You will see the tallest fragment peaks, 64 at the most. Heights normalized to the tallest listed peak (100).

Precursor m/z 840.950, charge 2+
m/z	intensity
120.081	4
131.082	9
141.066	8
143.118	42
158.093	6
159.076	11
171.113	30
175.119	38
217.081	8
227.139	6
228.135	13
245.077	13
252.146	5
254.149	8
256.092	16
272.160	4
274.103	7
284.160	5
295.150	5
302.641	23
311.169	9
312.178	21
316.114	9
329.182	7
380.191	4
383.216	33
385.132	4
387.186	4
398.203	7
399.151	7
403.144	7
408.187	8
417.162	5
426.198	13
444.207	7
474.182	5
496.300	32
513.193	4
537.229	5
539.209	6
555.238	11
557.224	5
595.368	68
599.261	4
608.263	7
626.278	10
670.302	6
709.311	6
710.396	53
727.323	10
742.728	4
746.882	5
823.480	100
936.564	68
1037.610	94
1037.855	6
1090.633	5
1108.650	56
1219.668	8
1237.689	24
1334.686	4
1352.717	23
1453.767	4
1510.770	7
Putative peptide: GLGTDEATIIDVLAHR [0.99]
Modified residues: none | Elemental formula: C72H121N21O25 | Calculated mass: 1679.8842 Da | Intensity explained: 85% | Bonds covered: 14 of 15 | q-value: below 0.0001 | From protein: Annexin (EmuJ_000243600, A0A087W1V1) | Residues: 25-40 | Organism: Echinococcus multilocularis | Stretches of unproven order: G1-L2
Explained peaks:
m/z 131.082: GT-CO internal
m/z 141.066: GT-H2O internal
m/z 143.118: a(2)
m/z 158.093: y(1)-NH3
m/z 159.076: GT internal
m/z 171.113: b(2)
m/z 175.119: y(1)
m/z 217.081: TD internal
m/z 228.135: b(3)
m/z 245.077: DE internal
m/z 254.149: LGT-H2O internal
m/z 256.092: GTD-H2O internal
m/z 272.160: LGT internal
m/z 274.103: GTD internal
m/z 295.150: y(2)-NH3
m/z 311.169: b(4)-H2O
m/z 312.178: y(2)
m/z 316.114: DEA internal
m/z 329.182: b(4)
m/z 383.216: y(3)
m/z 387.186: LGTD internal
m/z 403.144: GTDE internal
m/z 417.162: TDEA internal
m/z 426.198: b(5)-H2O
m/z 444.207: b(5)
m/z 496.300: y(4)
m/z 555.238: b(6)-H2O
m/z 595.368: y(5)
m/z 626.278: b(7)-H2O
m/z 710.396: y(6)
m/z 727.323: b(8)-H2O
m/z 823.480: y(7)
m/z 936.564: y(8)
m/z 1037.610: y(9)
m/z 1090.633: y(10)-H2O
m/z 1108.650: y(10)
m/z 1237.689: y(11)
m/z 1352.717: y(12)
m/z 1453.767: y(13)

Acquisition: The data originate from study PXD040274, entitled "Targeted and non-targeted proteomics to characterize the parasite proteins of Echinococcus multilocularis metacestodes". The origin of the sample is Echinococcus multilocularis. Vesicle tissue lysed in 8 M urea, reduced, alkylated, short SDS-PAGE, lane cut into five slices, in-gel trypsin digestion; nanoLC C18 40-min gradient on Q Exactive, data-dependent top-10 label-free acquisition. Experimental condition: material: metacestode vesicle tissue; method: nanoLC C18, Q Exactive, data-dependent label-free. The peptides result from digestion with trypsin. Fragmentation mode: HCD.